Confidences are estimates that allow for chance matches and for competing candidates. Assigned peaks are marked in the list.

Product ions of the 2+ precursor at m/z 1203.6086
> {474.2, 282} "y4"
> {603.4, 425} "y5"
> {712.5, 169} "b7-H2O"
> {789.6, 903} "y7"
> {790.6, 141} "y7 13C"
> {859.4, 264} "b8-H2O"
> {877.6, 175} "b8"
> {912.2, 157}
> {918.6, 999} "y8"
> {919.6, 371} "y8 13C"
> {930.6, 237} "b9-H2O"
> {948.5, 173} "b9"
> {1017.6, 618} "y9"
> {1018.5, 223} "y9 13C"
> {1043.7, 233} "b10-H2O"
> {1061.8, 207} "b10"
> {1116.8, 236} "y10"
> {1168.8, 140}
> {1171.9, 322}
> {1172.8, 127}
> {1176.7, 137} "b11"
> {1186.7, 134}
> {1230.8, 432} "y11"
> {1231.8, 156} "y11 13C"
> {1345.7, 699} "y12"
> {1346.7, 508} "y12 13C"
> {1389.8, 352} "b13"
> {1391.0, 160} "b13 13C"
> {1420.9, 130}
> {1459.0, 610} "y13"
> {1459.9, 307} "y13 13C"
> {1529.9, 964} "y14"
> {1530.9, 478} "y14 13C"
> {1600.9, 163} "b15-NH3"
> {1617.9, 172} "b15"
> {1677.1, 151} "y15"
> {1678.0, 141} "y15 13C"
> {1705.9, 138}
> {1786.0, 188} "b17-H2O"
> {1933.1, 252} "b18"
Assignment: AVVEETTFALDNVVESVEGELR
Probability: 99%
Mods: none | Calculated mass: 2405.1962 Da | Error: +2.7 ppm | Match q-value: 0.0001 | Protein match: Pentacotripeptide-repeat region of PRORP domain-containing protein (Tb10.389.0260, Q388S7) | Position in protein: 315-336 | Observed mass: 2405.203 Da | Order taken from the database: A1-T7, S16-V17, G19-R22

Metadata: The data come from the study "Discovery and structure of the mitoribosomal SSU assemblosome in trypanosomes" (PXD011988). The origin of the sample is Trypanosoma brucei brucei TREU927. Reduction (TCEP), alkylation (iodoacetamide), Lys-C and trypsin digestion, Sep-Pak tC18 cleanup; LC-MS/MS on LTQ Orbitrap Elite, 120,000 resolution MS1, ion trap fragmentation. Proteolytic enzyme: trypsin. The mass spectrometer was LTQ Orbitrap Elite. Fragments were measured at unit resolution, so match them within 0.5 m/z.